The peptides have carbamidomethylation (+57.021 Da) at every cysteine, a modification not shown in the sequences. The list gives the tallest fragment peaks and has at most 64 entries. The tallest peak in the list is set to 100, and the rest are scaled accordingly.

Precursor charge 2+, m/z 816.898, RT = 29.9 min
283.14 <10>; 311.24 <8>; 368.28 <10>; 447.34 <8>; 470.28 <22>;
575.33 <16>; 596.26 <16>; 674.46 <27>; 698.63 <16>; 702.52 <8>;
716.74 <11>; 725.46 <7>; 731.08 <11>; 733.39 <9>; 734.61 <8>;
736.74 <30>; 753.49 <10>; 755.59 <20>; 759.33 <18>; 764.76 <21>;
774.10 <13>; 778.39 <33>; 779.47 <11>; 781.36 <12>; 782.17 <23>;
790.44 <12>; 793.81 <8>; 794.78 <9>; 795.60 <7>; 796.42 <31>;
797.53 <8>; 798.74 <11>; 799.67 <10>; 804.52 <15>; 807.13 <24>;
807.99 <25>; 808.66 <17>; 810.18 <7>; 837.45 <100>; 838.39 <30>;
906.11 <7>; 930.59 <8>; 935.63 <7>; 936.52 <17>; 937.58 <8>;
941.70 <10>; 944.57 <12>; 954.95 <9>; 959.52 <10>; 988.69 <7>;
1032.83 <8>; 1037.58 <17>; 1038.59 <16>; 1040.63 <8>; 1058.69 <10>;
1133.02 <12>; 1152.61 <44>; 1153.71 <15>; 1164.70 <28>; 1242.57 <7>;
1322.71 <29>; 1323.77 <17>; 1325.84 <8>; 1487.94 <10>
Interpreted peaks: y4 = 447.34, y5 +Q = 575.33, y6 +V = 674.46, y7 +Y = 837.45, y8 +V = 936.52, y9 +T = 1037.58, y10 +D = 1152.61, y12 +GL = 1322.71, b2 +FY = 311.24, b3 +G = 368.28, b5 +LD = 596.26, b7 +TV = 796.42, b8 +Y = 959.52, b9 +V = 1058.69, b7-H2O = 778.39, b9-H2O = 1040.63, a2 = 283.14, prec-H2O++ = 807.99, b7-H2O isotope = 779.47, b7 isotope = 797.53, y7 isotope = 838.39, y8 isotope = 937.58, y10 isotope = 1153.71, y12 isotope = 1323.77
Proposed peptide: FYGLDTVYVQDGQK
ID confidence: confident
PTMs: none
Chemical formula: C75H109N17O24
Intensity explained: 50%
From protein: Ribosome maturation factor RimM (rimM, A0ABT5UQG5)
Position in protein: 33-46
Residues the ladder does not order: F1-Y2, D11-K14

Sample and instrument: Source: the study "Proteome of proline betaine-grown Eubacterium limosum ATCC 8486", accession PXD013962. Origin (species): Eubacterium limosum. The sample: strain: ATCC 8486; material: cells; medium: defined medium with 50 mM proline betaine; treatment: growth substrate proline betaine. The protease here was trypsin. Mass spectrometer used: Orbitrap Fusion. Fragment tolerance: 0.5 m/z.